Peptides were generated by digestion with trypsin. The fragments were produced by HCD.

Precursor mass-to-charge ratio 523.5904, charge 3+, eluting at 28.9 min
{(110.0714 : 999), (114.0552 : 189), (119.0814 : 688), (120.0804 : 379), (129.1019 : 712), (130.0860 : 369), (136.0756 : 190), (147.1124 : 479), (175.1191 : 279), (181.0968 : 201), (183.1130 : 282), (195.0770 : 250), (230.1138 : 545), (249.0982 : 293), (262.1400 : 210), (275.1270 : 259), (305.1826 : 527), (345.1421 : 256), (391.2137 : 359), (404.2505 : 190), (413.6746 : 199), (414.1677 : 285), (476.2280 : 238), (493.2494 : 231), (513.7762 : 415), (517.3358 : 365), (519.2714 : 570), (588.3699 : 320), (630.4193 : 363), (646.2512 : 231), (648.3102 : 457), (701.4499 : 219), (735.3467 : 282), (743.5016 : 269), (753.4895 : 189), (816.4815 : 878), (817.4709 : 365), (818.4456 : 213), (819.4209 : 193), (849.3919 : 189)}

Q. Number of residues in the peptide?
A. It contains 13 residues.

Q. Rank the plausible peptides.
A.
1) QHLNLNNSEQLCR (confidence 99%)

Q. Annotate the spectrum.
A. y1 175.1191, y3 391.2137, y4 519.2714, y5 648.3102, y6 735.3467, y7 849.3919, b4 493.2494, b2-NH3 249.0982, b4-NH3 476.2280, internal-SEQ 345.1421, Imm-H 110.0714

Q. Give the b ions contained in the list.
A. b4.